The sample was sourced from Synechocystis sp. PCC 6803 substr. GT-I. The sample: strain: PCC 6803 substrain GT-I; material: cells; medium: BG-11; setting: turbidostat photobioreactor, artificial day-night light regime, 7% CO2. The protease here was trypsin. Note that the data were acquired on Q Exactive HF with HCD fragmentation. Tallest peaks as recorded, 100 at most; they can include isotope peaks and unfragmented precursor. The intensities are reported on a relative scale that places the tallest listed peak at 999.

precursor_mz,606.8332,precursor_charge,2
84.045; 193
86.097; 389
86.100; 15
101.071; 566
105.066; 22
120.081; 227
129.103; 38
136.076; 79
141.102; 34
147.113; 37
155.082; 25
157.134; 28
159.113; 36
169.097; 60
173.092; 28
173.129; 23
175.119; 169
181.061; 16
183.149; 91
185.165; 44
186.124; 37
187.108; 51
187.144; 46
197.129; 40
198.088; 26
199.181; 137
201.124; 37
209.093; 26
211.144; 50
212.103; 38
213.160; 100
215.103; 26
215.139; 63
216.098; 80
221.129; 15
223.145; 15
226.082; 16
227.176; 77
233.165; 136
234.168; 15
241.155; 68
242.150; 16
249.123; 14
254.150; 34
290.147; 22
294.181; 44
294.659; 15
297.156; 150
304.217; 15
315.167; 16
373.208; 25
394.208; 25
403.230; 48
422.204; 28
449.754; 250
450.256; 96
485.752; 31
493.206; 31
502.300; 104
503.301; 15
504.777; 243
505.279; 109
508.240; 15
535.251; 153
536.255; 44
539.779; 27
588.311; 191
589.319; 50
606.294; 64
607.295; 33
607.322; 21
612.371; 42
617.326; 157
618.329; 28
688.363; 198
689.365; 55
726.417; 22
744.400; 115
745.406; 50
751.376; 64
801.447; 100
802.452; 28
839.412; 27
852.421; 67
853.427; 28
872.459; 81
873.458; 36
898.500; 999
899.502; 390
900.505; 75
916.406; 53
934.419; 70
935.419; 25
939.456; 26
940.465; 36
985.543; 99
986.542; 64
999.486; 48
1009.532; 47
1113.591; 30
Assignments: 175.119 y1 | 290.147 y2 | 403.230 y3 | 502.300 y4 | 617.326 y5 | 688.363 y6 | 801.447 y7 | 898.500 y8 | 449.754 y8^2+ | 1113.591 y10 | 187.108 b2 | 315.167 b3 | 1009.532 y9-NH3 | 504.777 y9-H2O^2+ | 169.097 b2-H2O | 297.156 b3-H2O | 394.208 b4-H2O | 159.113 a2 | 183.149 PL-CO internal | 185.165 VI-CO internal | 198.088 SQ-H2O internal | 211.144 PL internal | 213.160 VI internal | 215.103 DV internal | 216.098 SQ internal | 84.045 Imm-Q-NH3 | 86.097 Imm-L/I | 101.071 Imm-Q | 450.256 y8^2+ M+1 | 503.301 y4 M+1 | 505.279 y9-H2O^2+ M+1 | 618.329 y5 M+1 | 689.365 y6 M+1 | 802.452 y7 M+1 | 899.502 y8 M+1 | 900.505 y8 M+2
Best candidate: VSQPLADVIDR (0.99)
PTMs: none; Elemental formula: C52H89N15O18; Calculated monoisotopic mass: 1211.6510 Da; Intensity explained: 62%; Bonds covered: 10 of 10; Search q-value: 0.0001; Protein: Serine/threonine-protein kinase F (spkF, P73469); Residues: 284-294